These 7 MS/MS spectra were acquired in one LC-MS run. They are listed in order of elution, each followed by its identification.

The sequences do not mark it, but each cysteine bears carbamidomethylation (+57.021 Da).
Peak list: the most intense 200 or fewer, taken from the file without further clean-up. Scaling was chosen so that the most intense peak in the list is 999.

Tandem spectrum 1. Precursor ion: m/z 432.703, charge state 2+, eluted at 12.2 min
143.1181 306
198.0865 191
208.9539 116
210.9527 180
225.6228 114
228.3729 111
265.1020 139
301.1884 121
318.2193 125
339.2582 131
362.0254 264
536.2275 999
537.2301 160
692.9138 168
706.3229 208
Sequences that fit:
1. ASGIGSCGR, 0.90
Peak labels: 198.0865 (b3-H2O); 536.2275 (y5); 537.2301 (y5 M+1); 706.3229 (y7)

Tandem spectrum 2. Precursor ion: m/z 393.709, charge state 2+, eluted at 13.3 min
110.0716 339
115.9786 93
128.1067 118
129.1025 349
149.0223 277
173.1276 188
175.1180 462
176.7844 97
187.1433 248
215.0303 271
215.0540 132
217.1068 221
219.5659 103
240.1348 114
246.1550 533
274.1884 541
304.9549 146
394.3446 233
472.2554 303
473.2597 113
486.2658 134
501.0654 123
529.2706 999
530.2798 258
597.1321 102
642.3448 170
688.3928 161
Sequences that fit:
1. GSIGPEAR, 0.99
Peak labels: 175.1180 (y1); 240.1348 (b3-H2O); 246.1550 (y2); 529.2706 (y5)

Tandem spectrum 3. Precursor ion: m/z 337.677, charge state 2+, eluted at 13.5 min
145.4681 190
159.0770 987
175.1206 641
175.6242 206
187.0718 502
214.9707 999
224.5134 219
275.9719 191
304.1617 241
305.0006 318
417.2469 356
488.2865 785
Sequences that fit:
1. DAAAQAK, 0.90
Peak labels: 159.0770 (a2); 187.0718 (b2); 417.2469 (y4); 488.2865 (y5)

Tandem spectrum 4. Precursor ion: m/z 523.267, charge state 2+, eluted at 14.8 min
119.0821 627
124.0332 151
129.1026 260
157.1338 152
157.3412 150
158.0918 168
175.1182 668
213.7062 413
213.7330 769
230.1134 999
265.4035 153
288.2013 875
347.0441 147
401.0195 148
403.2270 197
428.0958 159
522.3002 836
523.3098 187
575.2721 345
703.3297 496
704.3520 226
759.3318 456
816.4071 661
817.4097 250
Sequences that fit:
1. TQIQGDEVR, 0.99
Peak labels: 158.0918 (y1-NH3); 175.1182 (y1); 230.1134 (b2); 403.2270 (y3); 575.2721 (y5); 703.3297 (y6); 816.4071 (y7); 817.4097 (y7 M+1)

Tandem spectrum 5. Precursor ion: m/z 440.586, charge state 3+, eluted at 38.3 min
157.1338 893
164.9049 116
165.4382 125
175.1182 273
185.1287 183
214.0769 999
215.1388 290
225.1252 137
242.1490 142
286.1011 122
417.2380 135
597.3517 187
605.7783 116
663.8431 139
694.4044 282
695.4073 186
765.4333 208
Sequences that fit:
1. ALELQAPSVVHR, 0.90
Peak labels: 157.1338 (a2); 175.1182 (y1); 185.1287 (b2); 242.1490 (LQ internal); 597.3517 (y5); 694.4044 (y6); 695.4073 (y6 M+1); 765.4333 (y7)

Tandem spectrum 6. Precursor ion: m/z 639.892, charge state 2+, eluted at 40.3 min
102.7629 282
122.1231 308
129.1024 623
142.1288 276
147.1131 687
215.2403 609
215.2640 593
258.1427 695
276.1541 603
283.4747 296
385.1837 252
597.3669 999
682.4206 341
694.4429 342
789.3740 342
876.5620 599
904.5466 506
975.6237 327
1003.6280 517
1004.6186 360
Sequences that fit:
1. VRDLLPPIVEK, 0.90
Peak labels: 129.1024 (y1-H2O); 147.1131 (y1); 258.1427 (y2-H2O); 276.1541 (y2); 597.3669 (b5); 682.4206 (y6); 876.5620 (a8); 904.5466 (b8); 1003.6280 (b9)

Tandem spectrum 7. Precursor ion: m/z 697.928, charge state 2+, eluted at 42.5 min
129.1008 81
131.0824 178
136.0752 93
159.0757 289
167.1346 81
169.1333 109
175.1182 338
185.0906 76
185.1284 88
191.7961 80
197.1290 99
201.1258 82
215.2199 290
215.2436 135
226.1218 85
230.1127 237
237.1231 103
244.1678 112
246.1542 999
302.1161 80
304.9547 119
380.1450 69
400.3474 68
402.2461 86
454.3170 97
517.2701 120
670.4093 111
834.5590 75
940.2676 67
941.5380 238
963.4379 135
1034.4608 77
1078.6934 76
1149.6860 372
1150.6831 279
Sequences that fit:
1. ALLRPVIAISDAR, 0.90
Peak labels: 169.1333 (PV-CO internal); 175.1182 (y1); 185.1284 (b2); 197.1290 (PV internal); 246.1542 (y2); 454.3170 (b4); 834.5590 (b8); 941.5380 (y9); 1149.6860 (b11); 1150.6831 (b11 M+1)

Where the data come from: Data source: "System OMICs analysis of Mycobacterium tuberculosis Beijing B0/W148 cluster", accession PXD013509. Sample origin: Mycobacterium tuberculosis. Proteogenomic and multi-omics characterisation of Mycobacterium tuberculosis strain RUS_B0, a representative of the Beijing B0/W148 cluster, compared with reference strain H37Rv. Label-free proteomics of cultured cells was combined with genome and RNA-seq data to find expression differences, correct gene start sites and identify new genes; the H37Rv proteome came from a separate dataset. Proteins were subjected to digestion with trypsin. The experiment used Q Exactive as its mass spectrometer.